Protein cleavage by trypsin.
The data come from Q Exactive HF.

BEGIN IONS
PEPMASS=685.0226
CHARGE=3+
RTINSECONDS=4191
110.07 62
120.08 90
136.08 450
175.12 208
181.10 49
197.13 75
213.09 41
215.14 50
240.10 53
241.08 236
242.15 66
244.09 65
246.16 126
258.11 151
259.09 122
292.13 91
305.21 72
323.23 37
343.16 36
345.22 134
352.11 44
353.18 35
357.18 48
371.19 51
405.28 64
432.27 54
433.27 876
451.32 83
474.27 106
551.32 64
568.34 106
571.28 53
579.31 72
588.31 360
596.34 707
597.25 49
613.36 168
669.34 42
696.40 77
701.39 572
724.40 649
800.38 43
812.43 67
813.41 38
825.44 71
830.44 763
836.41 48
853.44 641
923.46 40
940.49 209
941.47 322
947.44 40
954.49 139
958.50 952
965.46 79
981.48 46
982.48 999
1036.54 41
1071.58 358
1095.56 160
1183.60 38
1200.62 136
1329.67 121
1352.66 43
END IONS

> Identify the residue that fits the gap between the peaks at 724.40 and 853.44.
The observed gap, 129.04, agrees with the residue mass of glutamate (E), 129.04.

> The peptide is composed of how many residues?
It has 14 residues.

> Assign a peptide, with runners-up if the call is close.
- [+304.2071]-QYQEEIQELNEVAR (99%)

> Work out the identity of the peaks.
136.08  Y immonium
175.12  y(1)
240.10  int(QE-18)
241.08  int(EE-18)
242.15  int(IQ)
244.09  int(NE)
246.16  y(2)
258.11  int(QE)
259.09  int(EE)
292.13  int(YQ)
305.21  whole tag
343.16  int(NEV)
345.22  y(3)
353.18  int(EIQ-18)
357.18  int(ELN)
371.19  int(EIQ)
405.28  a(1)
433.27  b(1)
474.27  y(4)
568.34  a(2)
571.28  y(5)-17
579.31  b(2)-17
588.31  y(5)
596.34  b(2)
696.40  a(3)
701.39  y(6)
724.40  b(3)
812.43  y(7)-18
813.41  y(7)-17
825.44  a(4)
830.44  y(7)
836.41  b(4)-17
853.44  b(4)
940.49  y(8)-18
941.47  y(8)-17
954.49  a(5)
958.50  y(8)
965.46  b(5)-17
982.48  b(5)
1071.58  y(9)
1095.56  b(6)
1183.60  y(10)-17
1200.62  y(10)
1329.67  y(11)
1352.66  b(8)

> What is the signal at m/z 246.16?
The ion y(2) accounts for m/z 246.16: the last 2 residues (AR), charge 1+.